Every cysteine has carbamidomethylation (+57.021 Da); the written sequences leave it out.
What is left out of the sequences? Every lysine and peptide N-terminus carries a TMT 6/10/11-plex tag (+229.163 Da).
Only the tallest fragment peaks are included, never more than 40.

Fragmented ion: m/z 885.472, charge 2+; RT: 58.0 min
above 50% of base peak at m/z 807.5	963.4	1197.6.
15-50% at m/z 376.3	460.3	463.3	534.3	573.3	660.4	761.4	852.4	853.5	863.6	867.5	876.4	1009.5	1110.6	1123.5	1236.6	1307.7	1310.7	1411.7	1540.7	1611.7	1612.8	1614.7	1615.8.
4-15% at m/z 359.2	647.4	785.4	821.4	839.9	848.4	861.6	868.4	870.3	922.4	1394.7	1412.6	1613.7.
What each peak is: 376.3: y1 +K, 463.3: y2 +S, 534.3: y3 +A, 647.4: y4 +L, 807.5: y5 +C, 922.4: y6 +D, 1009.5: y7 +S, 1110.6: y8 +T, 1197.6: y9 +S, 1310.7: y10 +L, 1411.7: y11 +T, 359.2: b1 +E, 460.3: b2 +T, 573.3: b3 +L, 660.4: b4 +S, 761.4: b5 +T, 848.4: b6 +S, 963.4: b7 +D, 1123.5: b8 +C, 1236.6: b9 +L, 1307.7: b10 +A, 1394.7: b11 +S, 876.4: precursor-H2O²⁺, 1412.6: y11 isotope
Proposed peptide: ETLSTSDCLASK (confidence 0.99)
Modified residues: only the fixed ones
Elemental formula: C68[13C]8H130N16[15N]2O27S
Calculated monoisotopic mass: 1768.9283 Da
Matched intensity: 68%
Cleavages seen: 11 of 11
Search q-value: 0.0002
Observed mass: 1768.929 Da
Residues whose order the peaks leave open: none

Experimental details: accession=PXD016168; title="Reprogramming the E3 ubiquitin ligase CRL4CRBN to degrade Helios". Species of origin: Homo sapiens. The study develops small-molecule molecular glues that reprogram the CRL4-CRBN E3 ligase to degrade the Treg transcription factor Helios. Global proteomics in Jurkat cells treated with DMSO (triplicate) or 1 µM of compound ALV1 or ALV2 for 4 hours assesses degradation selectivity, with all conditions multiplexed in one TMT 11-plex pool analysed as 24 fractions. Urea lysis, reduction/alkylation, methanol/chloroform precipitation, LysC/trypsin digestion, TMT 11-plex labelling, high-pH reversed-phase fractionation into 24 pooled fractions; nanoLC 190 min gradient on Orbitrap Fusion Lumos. Experimental condition: run type: fraction series; strain: Jurkat; material: cells; health: T-cell acute lymphoblastic leukemia cell line; time: 4 hours; tmt channels: vehicle (DMSO) x3, ALV1 1 µM, ALV2 1 µM; fraction: 7. Enzymatic digestion was performed using trypsin. Mass spectrometer: Orbitrap Fusion Lumos. Fragmentation method: CID. Fragment tolerance: 0.5 m/z.